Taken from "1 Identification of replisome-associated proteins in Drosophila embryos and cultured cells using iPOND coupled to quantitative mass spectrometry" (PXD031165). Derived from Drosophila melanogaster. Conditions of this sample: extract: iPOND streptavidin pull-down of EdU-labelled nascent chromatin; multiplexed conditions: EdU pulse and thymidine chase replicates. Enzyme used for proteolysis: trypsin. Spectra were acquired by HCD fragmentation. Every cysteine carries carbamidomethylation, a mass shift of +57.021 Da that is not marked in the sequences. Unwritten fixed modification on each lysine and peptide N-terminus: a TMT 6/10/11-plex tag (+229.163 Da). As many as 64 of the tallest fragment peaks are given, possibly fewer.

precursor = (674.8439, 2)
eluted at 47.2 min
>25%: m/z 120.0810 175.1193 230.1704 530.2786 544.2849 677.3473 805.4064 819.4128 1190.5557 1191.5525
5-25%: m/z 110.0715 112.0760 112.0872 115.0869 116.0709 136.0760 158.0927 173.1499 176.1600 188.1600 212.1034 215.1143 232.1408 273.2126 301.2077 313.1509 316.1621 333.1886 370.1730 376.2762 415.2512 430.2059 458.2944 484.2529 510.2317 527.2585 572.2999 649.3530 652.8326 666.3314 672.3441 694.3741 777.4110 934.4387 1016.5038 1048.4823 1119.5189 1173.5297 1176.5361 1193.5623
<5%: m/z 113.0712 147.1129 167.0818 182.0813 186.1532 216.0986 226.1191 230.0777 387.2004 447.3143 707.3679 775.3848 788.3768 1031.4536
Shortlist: {"ANDFQPNTGR": "secure, 99%"}
PTMs: only the fixed ones
Formula: C54[13C]4H90N17[15N]O19
Calculated monoisotopic mass: 1347.6734 Da
Backbone bonds with an ion: 8 of 9
Organism: Drosophila melanogaster
Neutral mass: 1347.673 Da
Peptide ends: one end was not made by the enzyme
Fragment ions: imm. R-NH3 = 112.0872, imm. F = 120.0810, y1-NH3 = 158.0927, y1 = 175.1193, internal-PN = 212.1034, y2-NH3 = 215.1143, internal-NT = 216.0986, internal-QP = 226.1191, internal-ND = 230.0777, whole tag = 230.1704, y2 = 232.1408, a1 = 273.2126, b1 = 301.2077, internal-PNT = 313.1509, y3-NH3 = 316.1621, y3 = 333.1886, internal-PNTG = 370.1730, b2 = 415.2512, y4-NH3 = 430.2059, y5-NH3 = 527.2585, b3 = 530.2786, y5 = 544.2849, a4 = 649.3530, parent-NH3++ = 666.3314, y6 = 672.3441, b4 = 677.3473, a5 = 777.4110, b5-NH3 = 788.3768, b5 = 805.4064, y7 = 819.4128, y8 = 934.4387, b7 = 1016.5038, y9-NH3 = 1031.4536, y9 = 1048.4823